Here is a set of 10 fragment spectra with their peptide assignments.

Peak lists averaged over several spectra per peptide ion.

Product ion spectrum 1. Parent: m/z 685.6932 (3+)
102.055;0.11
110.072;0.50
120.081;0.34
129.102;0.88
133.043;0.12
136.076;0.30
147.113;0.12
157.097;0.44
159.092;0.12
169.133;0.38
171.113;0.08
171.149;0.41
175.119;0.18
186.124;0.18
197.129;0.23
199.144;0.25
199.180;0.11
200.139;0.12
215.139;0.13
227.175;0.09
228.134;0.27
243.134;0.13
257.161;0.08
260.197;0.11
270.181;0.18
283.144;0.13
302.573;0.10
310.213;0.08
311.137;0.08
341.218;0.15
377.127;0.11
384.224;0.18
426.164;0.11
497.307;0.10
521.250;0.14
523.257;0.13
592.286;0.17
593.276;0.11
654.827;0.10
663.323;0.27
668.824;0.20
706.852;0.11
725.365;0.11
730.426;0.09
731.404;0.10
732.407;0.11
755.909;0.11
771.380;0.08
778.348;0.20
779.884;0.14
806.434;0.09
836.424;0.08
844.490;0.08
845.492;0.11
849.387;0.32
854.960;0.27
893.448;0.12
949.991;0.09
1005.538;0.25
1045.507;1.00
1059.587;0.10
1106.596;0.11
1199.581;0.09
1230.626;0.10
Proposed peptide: (carb)-LLNLEQAGKPVADAASMQR
Match probability: 99%
Order not shown by the fragments: E5-A7, G8-K9, P10-V11, S16-Q18
Peak identities: y1 175.119, y4 521.250, y5 592.286, y6 663.323, y7 778.348, y8 849.387, y10 1045.507, y10++ 523.257, y12 1230.626, y15++ 779.884, y16++ 836.424, y17++ 893.448, y18++ 949.991, b1 157.097, b2 270.181, b3 384.224, b4 497.307, y14-NH3++ 706.852, a1 129.102, internal-PV-CO 169.133, internal-VA 171.113, internal-GK 186.124, internal-PV 197.129, internal-LN-CO 200.139, internal-LE-CO 215.139, internal-LN 228.134, internal-LE 243.134, internal-AGK 257.161, internal-LNL 341.218, E immonium 102.055

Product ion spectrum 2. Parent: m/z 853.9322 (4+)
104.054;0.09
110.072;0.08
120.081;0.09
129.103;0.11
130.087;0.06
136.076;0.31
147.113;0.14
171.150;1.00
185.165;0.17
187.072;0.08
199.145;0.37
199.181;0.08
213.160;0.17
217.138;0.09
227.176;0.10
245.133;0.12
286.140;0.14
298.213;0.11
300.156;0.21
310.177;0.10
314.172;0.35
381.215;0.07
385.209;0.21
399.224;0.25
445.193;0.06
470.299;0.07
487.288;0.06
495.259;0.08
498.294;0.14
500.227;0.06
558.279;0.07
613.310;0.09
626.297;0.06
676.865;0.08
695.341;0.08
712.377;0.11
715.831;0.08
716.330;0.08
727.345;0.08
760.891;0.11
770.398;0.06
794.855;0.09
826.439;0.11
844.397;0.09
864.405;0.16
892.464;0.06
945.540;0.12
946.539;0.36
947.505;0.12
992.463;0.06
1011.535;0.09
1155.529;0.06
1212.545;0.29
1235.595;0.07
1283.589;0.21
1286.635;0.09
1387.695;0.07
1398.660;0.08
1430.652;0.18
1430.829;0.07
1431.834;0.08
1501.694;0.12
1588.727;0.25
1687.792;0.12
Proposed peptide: LVTNFHLPESTLIM(ox)LVSAFAGYQHTMNAYK
Match probability: 98%
Order not shown by the fragments: L1-V2, T3-H6, L7-L12, I13-L15
Peak identities: y1 147.113, y2 310.177, y3 381.215, y4 495.259, y5 626.297, y6 727.345, y7 864.405, y8 992.463, y9 1155.529, y10 1212.545, y11 1283.589, y12 1430.652, y12++ 715.831, y13 1501.694, y14 1588.727, y15 1687.792, y15++ 844.397, b2 213.160, b6 712.377, b12++ 676.865, y1-H2O 129.103, y1-NH3 130.087, b17-H2O++ 947.505, a2 185.165, internal-LI-CO 199.181, internal-LI 227.176, internal-LIM(ox)L 487.288, internal-TNFH 500.227, M immonium 104.054, H immonium 110.072, F immonium 120.081, Y immonium 136.076, y12++ iso1 716.330

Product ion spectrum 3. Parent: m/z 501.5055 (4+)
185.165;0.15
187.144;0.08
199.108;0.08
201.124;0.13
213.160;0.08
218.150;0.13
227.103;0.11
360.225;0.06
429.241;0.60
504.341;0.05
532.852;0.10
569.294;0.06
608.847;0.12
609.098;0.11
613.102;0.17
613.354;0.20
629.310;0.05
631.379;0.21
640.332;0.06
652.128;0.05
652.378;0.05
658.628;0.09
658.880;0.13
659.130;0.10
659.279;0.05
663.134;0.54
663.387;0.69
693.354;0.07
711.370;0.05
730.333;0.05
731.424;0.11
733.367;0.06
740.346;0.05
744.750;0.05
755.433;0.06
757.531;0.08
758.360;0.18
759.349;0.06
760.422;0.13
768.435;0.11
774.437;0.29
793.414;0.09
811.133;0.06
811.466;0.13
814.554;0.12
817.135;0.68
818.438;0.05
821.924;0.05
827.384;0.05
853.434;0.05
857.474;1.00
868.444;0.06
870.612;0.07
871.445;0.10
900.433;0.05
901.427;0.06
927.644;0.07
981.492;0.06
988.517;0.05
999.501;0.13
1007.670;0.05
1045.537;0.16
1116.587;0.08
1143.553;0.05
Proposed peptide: LVTDEAELAGM(ox)PESALAAAK
Match probability: 99%
Order not shown by the fragments: L1-V2, T3-A6, A9-G10, S14-L16, A19-K20
Peak identities: y2 218.150, y4 360.225, y7 631.379, y8 760.422, y9 857.474, b2 213.160, b6 629.310, b7 758.360, b8 871.445, b10 999.501, y2-NH3 201.124, b7-H2O 740.346, b8-H2O 853.434, b10-H2O 981.492, a2 185.165, internal-PESALA 569.294

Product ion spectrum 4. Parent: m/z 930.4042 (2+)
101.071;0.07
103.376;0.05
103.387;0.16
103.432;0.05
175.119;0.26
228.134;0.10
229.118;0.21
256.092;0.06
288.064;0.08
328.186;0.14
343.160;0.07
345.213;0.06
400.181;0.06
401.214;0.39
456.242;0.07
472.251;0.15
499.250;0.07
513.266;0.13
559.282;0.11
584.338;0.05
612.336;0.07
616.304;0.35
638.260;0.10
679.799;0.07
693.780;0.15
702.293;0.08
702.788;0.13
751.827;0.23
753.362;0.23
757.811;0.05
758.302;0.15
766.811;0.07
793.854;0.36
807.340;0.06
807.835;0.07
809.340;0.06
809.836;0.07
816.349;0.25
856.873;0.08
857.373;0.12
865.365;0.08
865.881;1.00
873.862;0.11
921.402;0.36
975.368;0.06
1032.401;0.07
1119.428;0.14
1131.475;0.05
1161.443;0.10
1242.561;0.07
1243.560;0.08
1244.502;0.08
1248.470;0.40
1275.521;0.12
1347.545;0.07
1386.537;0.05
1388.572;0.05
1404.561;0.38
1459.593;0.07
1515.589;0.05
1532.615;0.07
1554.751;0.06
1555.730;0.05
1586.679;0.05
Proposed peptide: IDVQGVSC(gsh)HGSAPER
Match probability: 99%
Order not shown by the fragments: P13-E14
Peak identities: y1 175.119, y3 401.214, y4 472.251, y5 559.282, y6 616.304, y7 753.362, y8 1161.443, y9 1248.470, y10 1347.545, y11 1404.561, y11++ 702.788, y12 1532.615, y12++ 766.811, y13++ 816.349, y14++ 873.862, b2 229.118, b3 328.186, b4 456.242, b5 513.266, b6 612.336, b9 1244.502, b12 1459.593, y11-H2O++ 693.780, y12-NH3 1515.589, y12-H2O++ 757.811, y12-NH3++ 758.302, y13-H2O++ 807.340, y13-NH3++ 807.835, a6 584.338, precursor-H2O++ 921.402, internal-VQ 228.134, internal-DVQ 343.160, internal-DVQG 400.181, Q immonium 101.071

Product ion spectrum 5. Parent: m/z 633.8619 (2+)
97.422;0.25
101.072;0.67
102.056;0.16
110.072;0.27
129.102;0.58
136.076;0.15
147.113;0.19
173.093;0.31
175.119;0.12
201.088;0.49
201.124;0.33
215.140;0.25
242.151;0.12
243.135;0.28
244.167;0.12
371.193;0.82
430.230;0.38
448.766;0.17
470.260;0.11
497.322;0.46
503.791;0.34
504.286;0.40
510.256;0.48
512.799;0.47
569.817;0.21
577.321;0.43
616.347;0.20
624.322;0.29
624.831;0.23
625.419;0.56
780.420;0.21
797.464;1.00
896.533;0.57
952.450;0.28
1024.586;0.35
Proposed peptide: LQ(deam)QVGDKPRPK
Match probability: 99%
Order not shown by the fragments: G5-D6, P8-R9
Peak identities: y1 147.113, y2 244.167, y4 497.322, y5 625.419, y7 797.464, y8 896.533, y8++ 448.766, y9 1024.586, y9++ 512.799, y10++ 577.321, b2 243.135, b3 371.193, b4 470.260, y1-H2O 129.102, y9-H2O++ 503.791, y9-NH3++ 504.286, b5-NH3 510.256, a2 215.140, Q immonium 101.072

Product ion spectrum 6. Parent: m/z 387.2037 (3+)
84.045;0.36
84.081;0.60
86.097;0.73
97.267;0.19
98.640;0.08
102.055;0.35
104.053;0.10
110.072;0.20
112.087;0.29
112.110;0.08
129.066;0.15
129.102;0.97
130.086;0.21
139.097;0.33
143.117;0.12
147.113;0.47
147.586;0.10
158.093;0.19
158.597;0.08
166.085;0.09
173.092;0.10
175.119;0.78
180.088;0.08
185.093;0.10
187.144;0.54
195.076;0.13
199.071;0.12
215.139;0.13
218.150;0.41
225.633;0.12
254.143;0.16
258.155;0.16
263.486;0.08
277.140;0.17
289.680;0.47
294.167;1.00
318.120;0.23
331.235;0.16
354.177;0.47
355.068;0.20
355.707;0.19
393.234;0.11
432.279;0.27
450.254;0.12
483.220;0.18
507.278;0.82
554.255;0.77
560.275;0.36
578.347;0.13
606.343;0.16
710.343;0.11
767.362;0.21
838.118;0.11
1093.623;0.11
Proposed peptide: RHVGGVAEY(ox)R
Match probability: 99%
Order not shown by the fragments: R1-H2
Peak identities: y1 175.119, y2 354.177, y3 483.220, y4 554.255, y6 710.343, y7 767.362, b2 294.167, b2++ 147.586, b3 393.234, b4 450.254, b4++ 225.633, b5 507.278, b5++ 254.143, b6 606.343, y1-NH3 158.093, b2-NH3 277.140, a6 578.347, E-H2O immonium 84.045, E immonium 102.055, H immonium 110.072, R-NH3 immonium 112.087

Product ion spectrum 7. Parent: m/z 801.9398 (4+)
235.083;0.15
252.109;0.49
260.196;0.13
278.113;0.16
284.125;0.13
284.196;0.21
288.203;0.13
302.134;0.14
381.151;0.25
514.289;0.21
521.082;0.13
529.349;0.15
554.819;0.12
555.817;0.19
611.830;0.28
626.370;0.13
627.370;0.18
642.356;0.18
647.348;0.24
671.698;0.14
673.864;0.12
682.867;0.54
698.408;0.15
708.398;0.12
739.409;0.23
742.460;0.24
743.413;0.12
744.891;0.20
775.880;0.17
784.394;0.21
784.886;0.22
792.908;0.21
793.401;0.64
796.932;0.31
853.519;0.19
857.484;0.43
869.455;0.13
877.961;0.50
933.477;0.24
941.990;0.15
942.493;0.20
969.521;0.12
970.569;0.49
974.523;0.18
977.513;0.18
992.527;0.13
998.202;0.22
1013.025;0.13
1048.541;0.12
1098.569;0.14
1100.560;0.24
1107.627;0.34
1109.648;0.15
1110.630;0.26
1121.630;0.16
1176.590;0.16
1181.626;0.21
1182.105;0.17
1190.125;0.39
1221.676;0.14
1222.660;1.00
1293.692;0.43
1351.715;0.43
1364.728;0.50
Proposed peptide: VLATEIAKPSVAAAQYNIAAN(deam)HIDNVQIIR
Match probability: 99%
Order not shown by the fragments: V1-L2, T4-E5, P9-V11, Y16-N17, N25-V26, Q27-I28, I29-R30
Peak identities: y2 288.203, y4 529.349, y6 742.460, y7 857.484, y8 970.569, y9 1107.627, y10 1222.660, y10++ 611.830, y11 1293.692, y11++ 647.348, y12 1364.728, y12++ 682.867, y13++ 739.409, y15++ 877.961, y16++ 941.990, y17++ 977.513, y18++ 1013.025, y19++ 1048.541, y22++ 1190.125, y27+++ 974.523, y28+++ 998.202, b3 284.196, b5 514.289, b6 627.370, b7 698.408, b11 1109.648, b13++ 626.370, y12-H2O++ 673.864, y15-NH3++ 869.455, y16-NH3++ 933.477, internal-YN 278.113, internal-ATE-H2O 284.125, internal-ATE 302.134, y16++ iso1 942.493

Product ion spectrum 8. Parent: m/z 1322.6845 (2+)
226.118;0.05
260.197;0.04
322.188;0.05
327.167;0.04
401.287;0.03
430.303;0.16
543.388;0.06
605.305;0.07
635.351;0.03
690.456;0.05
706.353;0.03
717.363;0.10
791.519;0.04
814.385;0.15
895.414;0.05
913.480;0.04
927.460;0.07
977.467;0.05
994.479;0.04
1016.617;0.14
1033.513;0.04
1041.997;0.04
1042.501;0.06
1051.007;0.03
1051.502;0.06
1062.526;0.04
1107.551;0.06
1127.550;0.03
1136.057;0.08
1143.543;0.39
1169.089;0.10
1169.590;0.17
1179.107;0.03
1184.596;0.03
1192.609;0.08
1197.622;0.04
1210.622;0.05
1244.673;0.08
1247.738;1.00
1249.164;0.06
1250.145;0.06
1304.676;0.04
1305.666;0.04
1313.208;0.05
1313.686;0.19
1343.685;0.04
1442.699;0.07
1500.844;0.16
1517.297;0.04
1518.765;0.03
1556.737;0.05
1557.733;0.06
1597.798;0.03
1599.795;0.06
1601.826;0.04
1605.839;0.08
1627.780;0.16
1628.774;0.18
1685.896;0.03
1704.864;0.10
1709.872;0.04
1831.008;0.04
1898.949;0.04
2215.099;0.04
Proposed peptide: IHYREDITDGLEN(deam)APQTFIGLLK
Match probability: 95%
Order not shown by the fragments: I1-H2, Y3-D6, T8-D9, G10-L11, P15-Q16, G20-L21, L22-K23
Peak identities: y2 260.197, y4 430.303, y5 543.388, y6 690.456, y7 791.519, y9 1016.617, y17 1831.008, y21++ 1197.622, b6 814.385, b7 927.460, b9 1143.543, b11 1313.686, b12 1442.699, b13 1557.733, b14 1628.774, b18++ 1051.502, b19 2215.099, y15-NH3 1599.795, y20-NH3++ 1107.551, b18-H2O++ 1042.501, b20-H2O++ 1127.550, b21-NH3++ 1184.596, internal-PQT 327.167

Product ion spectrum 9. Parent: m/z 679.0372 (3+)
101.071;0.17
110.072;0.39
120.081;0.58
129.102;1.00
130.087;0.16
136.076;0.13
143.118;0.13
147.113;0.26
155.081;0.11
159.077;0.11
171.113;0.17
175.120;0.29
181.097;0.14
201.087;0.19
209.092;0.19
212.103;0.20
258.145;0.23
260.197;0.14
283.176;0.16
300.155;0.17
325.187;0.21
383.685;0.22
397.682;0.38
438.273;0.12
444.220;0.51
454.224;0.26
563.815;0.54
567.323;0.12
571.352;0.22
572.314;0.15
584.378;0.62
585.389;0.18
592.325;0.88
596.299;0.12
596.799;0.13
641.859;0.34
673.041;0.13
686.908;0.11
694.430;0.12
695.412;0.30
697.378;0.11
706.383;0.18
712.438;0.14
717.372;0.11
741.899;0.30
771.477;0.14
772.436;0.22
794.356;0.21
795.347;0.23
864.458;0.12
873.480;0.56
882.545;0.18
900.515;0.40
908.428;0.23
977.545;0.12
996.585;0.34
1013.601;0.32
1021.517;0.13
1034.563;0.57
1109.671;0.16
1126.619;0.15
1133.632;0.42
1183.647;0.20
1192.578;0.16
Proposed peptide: Q(deam)PFSNTHLINGIQPNLLK
Match probability: 85%
Competing matches: QPFSN(deam)THLINGIQPNLLK 5%
Positional isomers that this scan does not fully resolve.
Order not shown by the fragments: Q1-L8, G11-I12, P14-L16
Peak identities for the leading candidate: y1 147.113, y2 260.197, y5 584.378, y6 712.438, y8 882.545, y9 996.585, y10 1109.671, y1-H2O 129.102, y1-NH3 130.087, y6-NH3 695.412, b2-H2O 209.092, b7-H2O 795.347, b8-H2O 908.428, b9-H2O 1021.517, b11-H2O 1192.578, precursor-H2O+++ 673.041, internal-PNL 325.187, internal-PNLL 438.273, Q immonium 101.071, H immonium 110.072, F immonium 120.081, y5 iso1 585.389

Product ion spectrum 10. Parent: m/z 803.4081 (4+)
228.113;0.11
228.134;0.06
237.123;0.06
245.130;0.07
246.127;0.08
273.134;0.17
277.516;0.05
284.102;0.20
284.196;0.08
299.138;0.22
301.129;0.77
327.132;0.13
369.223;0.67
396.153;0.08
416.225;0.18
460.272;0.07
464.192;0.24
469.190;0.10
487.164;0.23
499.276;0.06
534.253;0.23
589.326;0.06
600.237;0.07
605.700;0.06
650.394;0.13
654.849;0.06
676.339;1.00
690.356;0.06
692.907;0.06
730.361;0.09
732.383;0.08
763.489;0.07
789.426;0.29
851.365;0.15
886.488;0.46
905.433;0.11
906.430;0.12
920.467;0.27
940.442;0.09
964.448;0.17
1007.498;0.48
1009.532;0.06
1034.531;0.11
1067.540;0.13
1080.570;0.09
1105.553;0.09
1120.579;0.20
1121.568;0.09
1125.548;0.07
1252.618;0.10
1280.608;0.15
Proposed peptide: YHYTSAQILPHDSYLIN(deam)LGHPVTEALEK
Match probability: 90%
Order not shown by the fragments: Y1-H2, T4-Q7, P10-I16, N17-L18, G19-H20, A25-K28
Peak identities: y4 460.272, y5 589.326, y6 690.356, y7 789.426, y8 886.488, y10 1080.570, y12++ 654.849, y19++ 1067.540, b2 301.129, b3 464.192, b7 851.365, b8 964.448, b22-NH3++ 1252.618, a2 273.134, internal-PHDSY 600.237

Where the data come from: Source species: Escherichia coli. Frag. method: HCD.